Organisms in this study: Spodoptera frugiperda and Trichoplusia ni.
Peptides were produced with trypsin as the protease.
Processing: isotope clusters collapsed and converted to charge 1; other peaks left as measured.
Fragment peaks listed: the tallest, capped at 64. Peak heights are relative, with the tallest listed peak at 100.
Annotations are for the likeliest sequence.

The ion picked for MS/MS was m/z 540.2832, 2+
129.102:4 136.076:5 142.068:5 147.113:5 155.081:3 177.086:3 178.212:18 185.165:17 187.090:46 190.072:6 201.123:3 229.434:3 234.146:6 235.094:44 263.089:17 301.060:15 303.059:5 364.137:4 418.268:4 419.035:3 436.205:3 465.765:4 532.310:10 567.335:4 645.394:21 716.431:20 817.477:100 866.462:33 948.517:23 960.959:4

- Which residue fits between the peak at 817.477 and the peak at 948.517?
  Gap of 131.040 observed, consistent with residue mass 131.040 for methionine (M).

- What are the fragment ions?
  y1 +K 147.11, y2 +S 234.15, y4 +AL 418.27, y5 +N 532.31, y6 +L 645.39, y7 +A 716.43, y8 +T 817.48, y9 +M 948.52, b2 +MM 263.09, b3 +T 364.14, y1-18 129.10, a2 235.09, int(LS) 201.12

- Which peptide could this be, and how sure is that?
  MMTALNALSK
Confidence in the match: confident, 99%

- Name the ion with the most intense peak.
  Identity of m/z 817.477: y8 - the last 8 residues (TALNALSK), charge 1+.

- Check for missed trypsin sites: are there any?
  Zero.

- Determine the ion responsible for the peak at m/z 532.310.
  m/z 532.310, ion y5, the last 5 residues (NALSK), charge 1+.

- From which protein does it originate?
  NCK-interacting protein with SH3 domain isoform X1 (LOC118267140, A0A9R0F3D0, Spodoptera frugiperda), residues 288 to 297 (not unique: other genes encoding it, 2).